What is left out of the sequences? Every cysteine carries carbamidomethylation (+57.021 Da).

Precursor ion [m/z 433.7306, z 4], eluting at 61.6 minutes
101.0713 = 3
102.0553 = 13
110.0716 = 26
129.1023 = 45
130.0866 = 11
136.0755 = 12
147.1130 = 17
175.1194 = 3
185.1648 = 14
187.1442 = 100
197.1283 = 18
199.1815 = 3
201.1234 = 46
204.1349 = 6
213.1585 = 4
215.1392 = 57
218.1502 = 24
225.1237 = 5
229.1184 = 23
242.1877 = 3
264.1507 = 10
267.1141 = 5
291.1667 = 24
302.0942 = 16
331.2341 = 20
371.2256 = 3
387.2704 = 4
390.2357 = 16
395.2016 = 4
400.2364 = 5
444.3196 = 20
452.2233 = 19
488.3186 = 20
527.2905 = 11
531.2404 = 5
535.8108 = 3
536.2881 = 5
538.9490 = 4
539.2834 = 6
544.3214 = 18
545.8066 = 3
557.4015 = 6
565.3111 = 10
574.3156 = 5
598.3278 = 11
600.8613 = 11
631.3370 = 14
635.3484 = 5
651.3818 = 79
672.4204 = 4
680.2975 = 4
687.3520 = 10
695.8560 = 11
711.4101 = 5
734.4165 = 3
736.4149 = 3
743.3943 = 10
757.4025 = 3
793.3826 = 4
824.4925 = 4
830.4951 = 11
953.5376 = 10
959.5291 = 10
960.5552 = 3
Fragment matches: {"y(1) +K": 147.1130, "y(2) +G": 204.1349, "y(3) +S": 291.1667, "y(4) +V": 390.2357, "y(5) +H": 527.2905, "y(5)^2+": 264.1507, "y(6) +A": 598.3278, "y(7) +L": 711.4101, "y(8) +I": 824.4925, "y(9) +E": 953.5376, "y(10)^2+ +H": 545.8066, "y(11)^2+ +G": 574.3156, "y(12)^2+ +N": 631.3370, "y(13)^2+ +E": 695.8560, "b(2) +VE": 229.1184, "y(1)-H2O": 129.1023, "y(1)-NH3": 130.0866, "y(11)-H2O^2+": 565.3111, "y(13)-NH3^2+": 687.3520, "y(14)-H2O^2+": 743.3943, "a(2)": 201.1234, "internal-AHVS": 395.2016, "Imm-E": 102.0553, "Imm-H": 110.0716}
Proposed peptide: VELENGHEILAHVSGK [0.99]
Modified residues: none; Precursor error: -1.1 ppm; Backbone bonds with an ion: 14 of 15; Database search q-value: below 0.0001; Neutral mass: 1730.893 Da

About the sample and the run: Conditions of this sample: organism: Liquorilactobacillus hordei; strain: TMW 1.1822; material: whole culture cells; treatment: none (single culture); time: 10 hour; medium: water kefir medium. Enzyme: trypsin. The measurements used Q Exactive HF as the mass spectrometer and HCD for fragmentation.